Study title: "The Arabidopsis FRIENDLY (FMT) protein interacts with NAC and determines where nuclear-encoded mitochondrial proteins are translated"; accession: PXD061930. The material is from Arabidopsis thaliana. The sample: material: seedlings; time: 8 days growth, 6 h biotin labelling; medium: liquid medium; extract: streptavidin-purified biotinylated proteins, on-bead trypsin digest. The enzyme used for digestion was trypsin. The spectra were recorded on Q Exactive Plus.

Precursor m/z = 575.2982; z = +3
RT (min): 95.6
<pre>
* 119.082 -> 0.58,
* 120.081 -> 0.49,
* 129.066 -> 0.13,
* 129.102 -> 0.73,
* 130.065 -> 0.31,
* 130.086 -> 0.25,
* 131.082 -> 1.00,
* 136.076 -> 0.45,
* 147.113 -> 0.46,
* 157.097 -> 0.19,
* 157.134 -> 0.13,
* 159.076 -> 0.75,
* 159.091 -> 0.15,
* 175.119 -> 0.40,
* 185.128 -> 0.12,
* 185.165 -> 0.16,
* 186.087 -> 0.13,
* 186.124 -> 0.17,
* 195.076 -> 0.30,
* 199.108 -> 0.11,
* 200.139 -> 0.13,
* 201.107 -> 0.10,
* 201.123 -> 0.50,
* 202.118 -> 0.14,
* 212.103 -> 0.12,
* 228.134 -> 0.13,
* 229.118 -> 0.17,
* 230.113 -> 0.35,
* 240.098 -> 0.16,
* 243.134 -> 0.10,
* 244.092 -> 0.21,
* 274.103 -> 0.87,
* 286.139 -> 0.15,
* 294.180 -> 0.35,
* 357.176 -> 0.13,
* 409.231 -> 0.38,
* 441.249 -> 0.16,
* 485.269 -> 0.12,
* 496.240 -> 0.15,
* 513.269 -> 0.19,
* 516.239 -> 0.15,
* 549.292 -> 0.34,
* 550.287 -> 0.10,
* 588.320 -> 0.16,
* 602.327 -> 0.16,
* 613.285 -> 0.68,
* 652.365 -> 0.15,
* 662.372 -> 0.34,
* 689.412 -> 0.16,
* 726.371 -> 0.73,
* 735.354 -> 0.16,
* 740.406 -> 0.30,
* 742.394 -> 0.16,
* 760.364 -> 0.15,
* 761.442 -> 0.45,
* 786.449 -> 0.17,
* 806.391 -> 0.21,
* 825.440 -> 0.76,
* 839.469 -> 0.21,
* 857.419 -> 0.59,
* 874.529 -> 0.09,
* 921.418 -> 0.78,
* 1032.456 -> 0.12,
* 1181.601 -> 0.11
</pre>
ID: SADLGVENIVIGM[+15.9949]PHR (99%)
PTMs: oxidation on M13; Monoisotopic mass: 1722.8723 Da; Matched intensity: 38%; Order not fixed by the main ion series: S1-A2, L4-V6, E7-I9, G12-M13, P14-H15
Peaks accounted for: 131.082 = a2; 159.076 = b2; 175.119 = y1; 274.103 = b3; 286.139 = DLG internal; 357.176 = ENI internal; 409.231 = y3; 549.292 = y5-CH4SO; 613.285 = y5; 662.372 = y6-CH4SO; 726.371 = y6; 761.442 = y7-CH4SO; 825.440 = y7; 874.529 = y8-CH4SO; 1181.601 = y10
Probable co-eluting peptide: TQDAM[+15.9949]FFFK, charge 2, m/z 575.77; its peaks: 147.113 = y1; 230.113 = b2; 294.180 = y2; 441.249 = y3; 588.320 = y4; 735.354 = y5; 806.391 = y6; 921.418 = y7